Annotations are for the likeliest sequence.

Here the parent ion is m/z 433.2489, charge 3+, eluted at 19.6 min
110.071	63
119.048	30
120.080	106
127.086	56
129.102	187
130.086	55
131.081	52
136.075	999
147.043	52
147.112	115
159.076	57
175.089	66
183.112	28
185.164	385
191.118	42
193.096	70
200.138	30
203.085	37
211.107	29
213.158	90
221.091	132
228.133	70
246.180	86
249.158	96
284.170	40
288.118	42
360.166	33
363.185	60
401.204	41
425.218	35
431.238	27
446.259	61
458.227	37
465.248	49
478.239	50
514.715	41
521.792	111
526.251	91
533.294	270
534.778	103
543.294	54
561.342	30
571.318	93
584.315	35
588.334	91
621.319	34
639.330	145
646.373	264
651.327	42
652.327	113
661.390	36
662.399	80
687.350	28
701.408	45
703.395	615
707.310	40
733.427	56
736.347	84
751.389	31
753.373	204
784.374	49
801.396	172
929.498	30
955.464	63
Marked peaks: no ion series assigned
Suggested sequence: none found
Precursor neutral mass: 1296.725 Da

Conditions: The sample comes from Homo sapiens. Conditions of this sample: material: colon biopsy tissue; clinical group: severe ulcerative colitis; treatment: none (no infliximab history). The digest was prepared with trypsin. Fragmentation by HCD; spectra measured on Orbitrap Exploris 480.